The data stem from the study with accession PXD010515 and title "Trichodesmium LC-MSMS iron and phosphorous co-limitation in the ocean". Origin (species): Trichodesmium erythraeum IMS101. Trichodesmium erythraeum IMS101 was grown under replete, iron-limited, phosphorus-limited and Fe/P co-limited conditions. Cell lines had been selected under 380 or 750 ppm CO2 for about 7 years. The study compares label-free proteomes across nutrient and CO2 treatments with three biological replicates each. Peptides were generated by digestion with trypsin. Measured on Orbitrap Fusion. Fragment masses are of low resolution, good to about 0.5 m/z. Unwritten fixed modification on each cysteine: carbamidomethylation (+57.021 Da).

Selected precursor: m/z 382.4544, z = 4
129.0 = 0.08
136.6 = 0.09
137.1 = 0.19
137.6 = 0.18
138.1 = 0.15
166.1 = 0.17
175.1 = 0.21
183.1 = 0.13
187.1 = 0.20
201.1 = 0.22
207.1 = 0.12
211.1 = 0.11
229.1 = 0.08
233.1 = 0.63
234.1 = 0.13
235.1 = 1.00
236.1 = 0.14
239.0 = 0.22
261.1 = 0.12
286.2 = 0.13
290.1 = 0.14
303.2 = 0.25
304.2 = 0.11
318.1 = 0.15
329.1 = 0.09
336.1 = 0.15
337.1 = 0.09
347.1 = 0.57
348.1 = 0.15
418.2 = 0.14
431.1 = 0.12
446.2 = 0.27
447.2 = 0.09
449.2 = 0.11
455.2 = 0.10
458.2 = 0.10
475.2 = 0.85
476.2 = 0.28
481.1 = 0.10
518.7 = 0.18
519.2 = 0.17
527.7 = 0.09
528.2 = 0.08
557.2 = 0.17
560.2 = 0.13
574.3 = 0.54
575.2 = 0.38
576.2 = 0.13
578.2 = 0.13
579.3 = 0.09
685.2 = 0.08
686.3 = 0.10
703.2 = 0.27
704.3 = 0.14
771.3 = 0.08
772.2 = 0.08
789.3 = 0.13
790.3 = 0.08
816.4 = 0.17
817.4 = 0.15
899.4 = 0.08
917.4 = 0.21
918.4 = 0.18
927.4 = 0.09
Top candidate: FIDPHTIEVGDRK
ID confidence: 0.99
PTMs: none
Precursor mass error: -0.3 ppm
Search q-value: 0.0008
Protein: Glutathione reductase (Tery_4747, Q10VM1)
Measured neutral mass: 1525.788 Da
Stretches of unproven order: F1-I2, D3-P4, R12-K13
Peak annotations:
129.0 = 0.08 "y(1)-H2O"
136.6 = 0.09 "?"
137.1 = 0.19 "?"
137.6 = 0.18 "?"
138.1 = 0.15 "?"
166.1 = 0.17 "?"
175.1 = 0.21 "?"
183.1 = 0.13 "?"
187.1 = 0.20 "?"
201.1 = 0.22 "?"
207.1 = 0.12 "?"
211.1 = 0.11 "?"
229.1 = 0.08 "?"
233.1 = 0.63 "a(2)"
234.1 = 0.13 "?"
235.1 = 1.00 "y(6)^3"
236.1 = 0.14 "?"
239.0 = 0.22 "?"
261.1 = 0.12 "b(2)"
286.2 = 0.13 "?"
290.1 = 0.14 "?"
303.2 = 0.25 "y(2)"
304.2 = 0.11 "?"
318.1 = 0.15 "?"
329.1 = 0.09 "?"
336.1 = 0.15 "?"
337.1 = 0.09 "?"
347.1 = 0.57 "b(6)-H2O^2"
348.1 = 0.15 "?"
418.2 = 0.14 "y(3)"
431.1 = 0.12 "?"
446.2 = 0.27 "?"
447.2 = 0.09 "?"
449.2 = 0.11 "?"
455.2 = 0.10 "?"
458.2 = 0.10 "y(4)-NH3"
475.2 = 0.85 "y(4)"
476.2 = 0.28 "y(4) isotope"
481.1 = 0.10 "?"
518.7 = 0.18 "?"
519.2 = 0.17 "?"
527.7 = 0.09 "y(9)^2"
528.2 = 0.08 "?"
557.2 = 0.17 "?"
560.2 = 0.13 "?"
574.3 = 0.54 "y(5)"
575.2 = 0.38 "?"
576.2 = 0.13 "?"
578.2 = 0.13 "?"
579.3 = 0.09 "?"
685.2 = 0.08 "?"
686.3 = 0.10 "?"
703.2 = 0.27 "y(6)"
704.3 = 0.14 "y(6) isotope"
771.3 = 0.08 "?"
772.2 = 0.08 "?"
789.3 = 0.13 "?"
790.3 = 0.08 "?"
816.4 = 0.17 "y(7)"
817.4 = 0.15 "?"
899.4 = 0.08 "?"
917.4 = 0.21 "y(8)"
918.4 = 0.18 "?"
927.4 = 0.09 "?"